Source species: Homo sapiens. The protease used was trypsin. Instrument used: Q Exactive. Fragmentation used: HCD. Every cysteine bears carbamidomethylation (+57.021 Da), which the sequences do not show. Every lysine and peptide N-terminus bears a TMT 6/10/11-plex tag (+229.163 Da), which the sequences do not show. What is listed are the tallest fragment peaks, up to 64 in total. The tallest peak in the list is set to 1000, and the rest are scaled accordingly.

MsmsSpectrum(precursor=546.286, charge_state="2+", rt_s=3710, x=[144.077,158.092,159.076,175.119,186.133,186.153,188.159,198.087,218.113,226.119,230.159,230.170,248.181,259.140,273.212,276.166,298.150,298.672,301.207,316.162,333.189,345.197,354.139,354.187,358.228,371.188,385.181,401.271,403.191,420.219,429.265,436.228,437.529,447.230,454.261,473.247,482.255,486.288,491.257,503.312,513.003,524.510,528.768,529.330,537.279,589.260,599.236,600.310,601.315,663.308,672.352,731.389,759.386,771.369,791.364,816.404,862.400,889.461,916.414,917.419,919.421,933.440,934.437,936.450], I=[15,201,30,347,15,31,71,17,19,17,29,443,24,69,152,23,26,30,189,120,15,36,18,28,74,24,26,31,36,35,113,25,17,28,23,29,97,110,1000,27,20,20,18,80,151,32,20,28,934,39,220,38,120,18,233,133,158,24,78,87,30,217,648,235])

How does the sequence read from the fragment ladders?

With a charge of 2+, the precursor at m/z 546.286 amounts to 1090.557 Da as a neutral molecule.

Starting from water plus a proton (19.018), the y series reads from the C-terminus:
y1 175.119: +156.101 = R
y2 276.166: +101.047 = T
y3 333.189: +57.023 = G
y4 420.219: +87.030 = S
y5 491.257: +71.038 = A
y7 663.308: +172.051 = perhaps D + G (order unknown)
y 791.364: +128.056 = perhaps Q, or A + G (order unknown)
Remainder from the last y ion to MH+: 300.20 = A with the terminal +229.16

In the b series, reading runs from the N-terminus and begins at a proton (1.007):
b1 301.207: +300.200 = A with the terminal +229.16
b2 358.228: +57.021 = G
b3 429.265: +71.037 = A
b4 486.288: +57.023 = G
b5 601.315: +115.027 = D
b6 672.352: +71.037 = A
b7 759.386: +87.034 = S
b8 816.404: +57.018 = G
From: last b ion; to: whole peptide (MH+ - H2O); difference: 257.15 = perhaps R + T (order unknown)

The assignment is AGAGDASGTR, and calculation gives its mass as 1090.557 Da.

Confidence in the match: firm, 99%
Peak identities:
158.09: y(1)-NH3
159.08: AS internal
175.12: y(1)
230.17: intact tag
259.14: y(2)-NH3
273.21: a(1)
276.17: y(2)
301.21: b(1)
316.16: y(3)-NH3
333.19: y(3)
358.23: b(2)
401.27: a(3)
403.19: y(4)-NH3
420.22: y(4)
429.27: b(3)
473.25: y(5)-H2O
486.29: b(4)
491.26: y(5)
537.28: precursor-H2O++
589.26: y(6)-NH3
601.32: b(5)
663.31: y(7)
672.35: b(6)
731.39: a(7)
759.39: b(7)
791.36: y(9)
816.40: b(8)